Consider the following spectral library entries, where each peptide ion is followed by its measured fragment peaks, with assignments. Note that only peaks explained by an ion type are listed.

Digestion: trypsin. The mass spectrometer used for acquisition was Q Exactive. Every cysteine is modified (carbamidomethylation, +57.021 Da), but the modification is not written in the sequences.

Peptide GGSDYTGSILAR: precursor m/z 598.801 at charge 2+
1. {115.051, 12.4} b2
2. {127.051, 1.9} int(GS-H2O)
3. {136.076, 49.8} imm(Y)
4. {145.061, 3.4} int(GS)
5. {158.093, 6.3} y1-NH3
6. {159.077, 3.4} int(TG)
7. {175.119, 32.0} y1
8. {184.072, 9.6} b3-H2O
9. {185.056, 2.4} int(SD-H2O)
10. {202.084, 13.3} b3
11. {203.067, 9.3} int(SD)
12. {229.131, 4.6} y2-NH3
13. {240.135, 8.8} int(GSI-H2O)
14. {242.078, 3.1} int(GSD-H2O)
15. {246.157, 8.1} y2
16. {258.146, 4.9} int(GSI)
17. {260.086, 2.2} int(GSD)
18. {265.121, 2.3} int(YT)
19. {299.099, 16.1} b4-H2O
20. {317.111, 7.3} b4
21. {342.214, 5.2} y3-NH3
22. {359.240, 3.5} y3
23. {431.745, 2.4} y8-H2O++
24. {559.357, 10.5} y5
25. {563.212, 3.4} b6-H2O
26. {616.380, 64.4} y6
27. {699.426, 3.9} y7-H2O
28. {717.427, 100.0} y7
29. {880.491, 33.6} y8
30. {995.515, 5.3} y9
Conf.: firm